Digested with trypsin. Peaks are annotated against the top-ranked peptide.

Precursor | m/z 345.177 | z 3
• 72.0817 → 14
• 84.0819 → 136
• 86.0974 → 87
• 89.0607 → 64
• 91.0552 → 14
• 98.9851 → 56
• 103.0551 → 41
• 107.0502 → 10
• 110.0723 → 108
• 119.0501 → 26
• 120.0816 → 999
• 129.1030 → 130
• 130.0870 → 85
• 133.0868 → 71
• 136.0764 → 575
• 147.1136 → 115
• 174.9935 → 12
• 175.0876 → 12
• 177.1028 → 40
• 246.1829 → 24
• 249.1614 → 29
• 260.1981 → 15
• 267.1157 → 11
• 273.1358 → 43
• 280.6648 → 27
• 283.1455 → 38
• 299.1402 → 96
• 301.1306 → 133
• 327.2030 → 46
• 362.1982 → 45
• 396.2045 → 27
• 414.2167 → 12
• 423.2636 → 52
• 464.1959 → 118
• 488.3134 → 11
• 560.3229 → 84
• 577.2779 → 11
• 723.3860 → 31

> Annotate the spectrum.
84.0819  imm(K-NH3)
86.0974  imm(L/I)
110.0723  imm(H)
120.0816  imm(F)
129.1030  y(1)-H2O
130.0870  y(1)-NH3
136.0764  imm(Y)
147.1136  y(1)
260.1981  y(2)
273.1358  internal YH-CO
280.6648  y(4)^2
283.1455  a(2)
301.1306  internal YH
362.1982  y(5)^2
414.2167  internal HYI
423.2636  y(3)
464.1959  internal YYH
560.3229  y(4)
577.2779  internal YHYI
723.3860  y(5)

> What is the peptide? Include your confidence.
FYYHYIK (0.99)